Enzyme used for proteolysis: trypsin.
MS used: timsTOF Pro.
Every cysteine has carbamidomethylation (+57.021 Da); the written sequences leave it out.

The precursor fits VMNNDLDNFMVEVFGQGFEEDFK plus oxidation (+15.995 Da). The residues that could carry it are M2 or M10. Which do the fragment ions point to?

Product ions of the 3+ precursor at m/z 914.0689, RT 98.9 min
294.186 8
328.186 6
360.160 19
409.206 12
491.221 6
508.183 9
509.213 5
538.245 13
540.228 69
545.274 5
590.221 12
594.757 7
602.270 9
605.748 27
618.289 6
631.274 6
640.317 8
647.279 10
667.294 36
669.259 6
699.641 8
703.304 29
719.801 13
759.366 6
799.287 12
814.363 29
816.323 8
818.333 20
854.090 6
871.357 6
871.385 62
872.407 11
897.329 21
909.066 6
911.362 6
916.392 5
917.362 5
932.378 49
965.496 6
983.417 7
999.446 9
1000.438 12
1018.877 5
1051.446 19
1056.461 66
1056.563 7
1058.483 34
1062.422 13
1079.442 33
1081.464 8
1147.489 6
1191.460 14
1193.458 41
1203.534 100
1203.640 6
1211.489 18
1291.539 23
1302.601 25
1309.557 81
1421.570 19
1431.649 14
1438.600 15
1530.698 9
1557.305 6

VM(ox)NNDLDNFMVEVFGQGFEEDFK, modified at M2. Fits M2, not M10: b6 at 703.304, b8 at 932.378 and b9 at 1079.442.

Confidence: confident, 99%
Marked peaks: 294.186 y2 | 328.186 internal VEV | 360.160 internal MVE | 409.206 y3 | 491.221 y8-H2O^2+ | 508.183 internal DNFM | 538.245 y4 | 590.221 b5 | 602.270 y10^2+ | 667.294 y5 | 703.304 b6 | 814.363 y6 | 818.333 b7 | 871.385 y7 | 932.378 b8 | 999.446 y8 | 1051.446 a9 | 1056.461 y9 | 1062.422 b9-NH3 | 1079.442 b9 | 1193.458 b10-NH3 | 1203.534 y10 | 1291.539 b11-H2O | 1302.601 y11 | 1309.557 b11 | 1421.570 b12-NH3 | 1431.649 y12 | 1438.600 b12 | 1530.698 y13